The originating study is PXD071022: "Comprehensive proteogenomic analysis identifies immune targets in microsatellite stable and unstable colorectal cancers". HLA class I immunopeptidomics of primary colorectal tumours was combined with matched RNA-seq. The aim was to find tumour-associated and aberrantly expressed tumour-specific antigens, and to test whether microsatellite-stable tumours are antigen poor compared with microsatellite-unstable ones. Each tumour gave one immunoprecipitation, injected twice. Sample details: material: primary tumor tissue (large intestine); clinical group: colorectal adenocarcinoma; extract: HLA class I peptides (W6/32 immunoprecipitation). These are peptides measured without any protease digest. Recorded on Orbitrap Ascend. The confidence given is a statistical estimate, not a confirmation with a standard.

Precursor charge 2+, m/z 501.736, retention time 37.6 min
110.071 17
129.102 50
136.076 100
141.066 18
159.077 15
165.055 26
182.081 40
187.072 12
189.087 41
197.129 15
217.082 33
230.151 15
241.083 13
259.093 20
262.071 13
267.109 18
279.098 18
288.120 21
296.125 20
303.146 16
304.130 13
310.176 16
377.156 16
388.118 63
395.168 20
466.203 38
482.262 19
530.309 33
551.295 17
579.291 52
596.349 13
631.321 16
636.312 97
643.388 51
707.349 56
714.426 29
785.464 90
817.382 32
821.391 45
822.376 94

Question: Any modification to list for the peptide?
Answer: No, none.

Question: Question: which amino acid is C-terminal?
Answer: Y (tyrosine).

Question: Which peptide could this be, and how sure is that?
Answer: HEQALGANY (0.99)

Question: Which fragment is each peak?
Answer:
110.071 H immonium
136.076 Y immonium
182.081 y_1
267.109 b_2
279.098 y_2-NH3
296.125 y_2
377.156 b_3-H2O
395.168 b_3
466.203 b_4
551.295 a_5
579.291 b_5
636.312 b_6
707.349 b_7
821.391 b_8
Another precursor seems to contribute: SEAAINRQI (2+), giving b_2 217.082, b_3 288.120, y_4 530.309, y_5 643.388, y_6 714.426, y_7 785.464